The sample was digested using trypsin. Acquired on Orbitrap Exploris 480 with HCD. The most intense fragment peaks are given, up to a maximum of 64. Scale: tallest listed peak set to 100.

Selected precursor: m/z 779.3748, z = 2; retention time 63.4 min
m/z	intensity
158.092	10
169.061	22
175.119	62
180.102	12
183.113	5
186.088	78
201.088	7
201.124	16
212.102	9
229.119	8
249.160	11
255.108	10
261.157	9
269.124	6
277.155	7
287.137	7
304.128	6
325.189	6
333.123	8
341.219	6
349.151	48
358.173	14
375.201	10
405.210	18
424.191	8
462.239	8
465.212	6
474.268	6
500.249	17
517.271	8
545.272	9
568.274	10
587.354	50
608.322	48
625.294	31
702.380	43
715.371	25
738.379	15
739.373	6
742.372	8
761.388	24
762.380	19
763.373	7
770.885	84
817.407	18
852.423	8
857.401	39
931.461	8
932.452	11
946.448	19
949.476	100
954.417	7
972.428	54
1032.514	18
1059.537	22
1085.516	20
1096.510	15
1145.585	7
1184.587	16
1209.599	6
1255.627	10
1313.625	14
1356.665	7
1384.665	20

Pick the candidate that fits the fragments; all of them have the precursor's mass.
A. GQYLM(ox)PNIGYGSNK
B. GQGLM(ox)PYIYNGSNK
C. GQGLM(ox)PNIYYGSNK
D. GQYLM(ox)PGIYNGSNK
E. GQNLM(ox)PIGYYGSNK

GQYLM(ox)PNIGYGSNK, labeled A. Compare the matched b and y ions: 12 for A, 3 for B, 4 for C, 9 for D and 4 for E.

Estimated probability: 0.99
Marked peaks: y2 = 261.16; y4 = 405.21; y5 = 568.27; y6 = 625.29; y7 = 738.38; y8 = 852.42; y9 = 949.48; y10 = 1096.51; y11 = 1209.60; b2 = 186.09; b3 = 349.15; b4 = 462.24; y9-H2O = 931.46; y9-NH3 = 932.45; y10-CH4SO = 1032.51; b2-NH3 = 169.06; b5-CH4SO = 545.27; a2 = 158.09; int. PNI = 325.19; int. YLM(ox) = 424.19
Another precursor seems to contribute: EVDRLEDDLVAER [z=2] - y1 = 175.12; b2 = 229.12; y3 = 375.20; y4 = 474.27; b4 = 500.25; y5 = 587.35; y6 = 702.38; b6 = 742.37; y7 = 817.41; b7 = 857.40; y8 = 946.45; b8 = 972.43; y9 = 1059.54; b9 = 1085.52; b10 = 1184.59; b11 = 1255.63; b12 = 1384.67